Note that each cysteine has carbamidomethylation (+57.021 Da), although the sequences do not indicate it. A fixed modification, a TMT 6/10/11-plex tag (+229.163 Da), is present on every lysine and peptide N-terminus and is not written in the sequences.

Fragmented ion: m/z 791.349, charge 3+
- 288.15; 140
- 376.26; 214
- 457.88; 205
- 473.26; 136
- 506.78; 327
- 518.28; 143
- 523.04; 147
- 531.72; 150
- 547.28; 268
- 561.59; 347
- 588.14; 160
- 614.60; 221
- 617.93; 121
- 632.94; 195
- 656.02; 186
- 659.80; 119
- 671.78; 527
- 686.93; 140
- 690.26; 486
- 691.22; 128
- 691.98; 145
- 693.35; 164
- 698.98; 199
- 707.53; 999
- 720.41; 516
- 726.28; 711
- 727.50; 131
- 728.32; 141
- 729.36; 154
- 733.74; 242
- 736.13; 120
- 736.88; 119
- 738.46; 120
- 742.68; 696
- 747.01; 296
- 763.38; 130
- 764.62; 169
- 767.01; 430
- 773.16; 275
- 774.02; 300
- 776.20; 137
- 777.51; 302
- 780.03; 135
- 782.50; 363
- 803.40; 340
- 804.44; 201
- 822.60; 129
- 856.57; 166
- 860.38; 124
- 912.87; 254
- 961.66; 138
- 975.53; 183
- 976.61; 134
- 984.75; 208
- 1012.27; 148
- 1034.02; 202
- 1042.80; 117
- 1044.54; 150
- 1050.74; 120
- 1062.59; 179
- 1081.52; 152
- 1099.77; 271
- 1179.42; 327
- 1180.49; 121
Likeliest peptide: VTFLIGDSMS(ph)PDS(ph)DTELR - moderate or VTFLIGDS(ph)MS(ph)PDSDTELR - very weak
The peaks do not settle the modification site.
From protein: Folliculin-interacting protein 1 (FNIP1, Q8TF40) | Protein's organism: Homo sapiens
Assignments for the leading candidate:
- 288.15; 140 "y2"
- 376.26; 214 "?"
- 457.88; 205 "?"
- 473.26; 136 "?"
- 506.78; 327 "y8(2+)"
- 518.28; 143 "y4"
- 523.04; 147 "?"
- 531.72; 150 "?"
- 547.28; 268 "?"
- 561.59; 347 "?"
- 588.14; 160 "?"
- 614.60; 221 "?"
- 617.93; 121 "?"
- 632.94; 195 "?"
- 656.02; 186 "y10(2+)"
- 659.80; 119 "?"
- 671.78; 527 "b10-H2O(2+)"
- 686.93; 140 "?"
- 690.26; 486 "b4"
- 691.22; 128 "b4 13C"
- 691.98; 145 "?"
- 693.35; 164 "?"
- 698.98; 199 "?"
- 707.53; 999 "?"
- 720.41; 516 "b11-H2O(2+)"
- 726.28; 711 "?"
- 727.50; 131 "?"
- 728.32; 141 "?"
- 729.36; 154 "b11(2+)"
- 733.74; 242 "?"
- 736.13; 120 "?"
- 736.88; 119 "?"
- 738.46; 120 "?"
- 742.68; 696 "?"
- 747.01; 296 "?"
- 763.38; 130 "?"
- 764.62; 169 "?"
- 767.01; 430 "?"
- 773.16; 275 "?"
- 774.02; 300 "?"
- 776.20; 137 "?"
- 777.51; 302 "?"
- 780.03; 135 "?"
- 782.50; 363 "?"
- 803.40; 340 "b5"
- 804.44; 201 "b5 13C"
- 822.60; 129 "?"
- 856.57; 166 "?"
- 860.38; 124 "b6"
- 912.87; 254 "?"
- 961.66; 138 "?"
- 975.53; 183 "b7"
- 976.61; 134 "b7 13C"
- 984.75; 208 "?"
- 1012.27; 148 "y8"
- 1034.02; 202 "b16-H2O(2+)"
- 1042.80; 117 "b16(2+)"
- 1044.54; 150 "b8-H2O"
- 1050.74; 120 "?"
- 1062.59; 179 "b8"
- 1081.52; 152 "?"
- 1099.77; 271 "?"
- 1179.42; 327 "y9"
- 1180.49; 121 "y9 13C"

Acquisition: organism=Homo sapiens. Experimental condition: strain: HEK293T; material: cells; extract: phosphopeptide enrichment (Fe-NTA); fraction: 5. The digestion used trypsin. Mass spectrometer Orbitrap Fusion Lumos, fragmentation CID. MS2 resolution: low (0.5 m/z tolerance).